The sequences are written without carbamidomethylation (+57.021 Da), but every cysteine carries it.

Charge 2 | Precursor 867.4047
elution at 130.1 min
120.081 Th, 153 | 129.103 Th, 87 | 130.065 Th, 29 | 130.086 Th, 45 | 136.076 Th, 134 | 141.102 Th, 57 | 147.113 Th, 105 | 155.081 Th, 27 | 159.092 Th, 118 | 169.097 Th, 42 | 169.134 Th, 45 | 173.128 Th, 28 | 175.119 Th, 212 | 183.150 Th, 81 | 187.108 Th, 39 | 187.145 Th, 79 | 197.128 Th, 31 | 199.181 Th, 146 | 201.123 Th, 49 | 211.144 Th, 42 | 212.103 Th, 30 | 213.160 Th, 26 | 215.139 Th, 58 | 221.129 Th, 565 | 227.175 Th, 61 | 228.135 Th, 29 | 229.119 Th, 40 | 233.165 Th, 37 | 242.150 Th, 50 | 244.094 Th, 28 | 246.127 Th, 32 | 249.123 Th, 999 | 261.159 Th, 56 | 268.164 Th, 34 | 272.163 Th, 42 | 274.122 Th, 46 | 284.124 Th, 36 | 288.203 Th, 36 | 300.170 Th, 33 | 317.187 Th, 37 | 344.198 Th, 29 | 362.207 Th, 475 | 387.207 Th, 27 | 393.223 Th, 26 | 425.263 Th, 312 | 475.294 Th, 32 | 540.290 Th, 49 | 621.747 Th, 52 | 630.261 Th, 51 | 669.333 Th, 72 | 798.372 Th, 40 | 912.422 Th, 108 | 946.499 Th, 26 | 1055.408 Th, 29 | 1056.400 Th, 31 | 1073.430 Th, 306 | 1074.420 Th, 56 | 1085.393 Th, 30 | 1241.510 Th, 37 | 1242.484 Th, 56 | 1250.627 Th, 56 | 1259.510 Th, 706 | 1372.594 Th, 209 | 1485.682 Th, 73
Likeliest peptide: TFLIWCN(deam)EEDHLR
Confidence: 0.99
Not ruled out: nothing close
Mods: deamidation on N7
Chemical formula: C77H112N20O24S
Mass error: +4.0 ppm
Share of listed intensity explained: 74%
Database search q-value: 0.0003
Residues whose order the peaks leave open: T1-F2, C6-N7
Assignments: 120.081 is imm. F; 159.092 is imm. W; 175.119 is y1; 199.181 is LI-28 internal; 221.129 is a2; 227.175 is LI internal; 233.165 is FL-28 internal; 249.123 is b2; 261.159 is FL internal; 288.203 is y2; 300.170 is IW internal; 344.198 is b3-18; 362.207 is b3; 425.263 is y3; 475.294 is b4; 540.290 is y4; 621.747 is y9-17^2; 630.261 is y9^2; 669.333 is y5; 798.372 is y6; 1056.400 is y8-17; 1073.430 is y8; 1241.510 is y9-18; 1242.484 is y9-17; 1259.510 is y9; 1372.594 is y10; 1485.682 is y11

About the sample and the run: Species in the dataset: Caenorhabditis elegans and Homo sapiens. Cleavage enzyme: trypsin. Tandem mass spectra were obtained on Q Exactive HF by means of HCD fragmentation.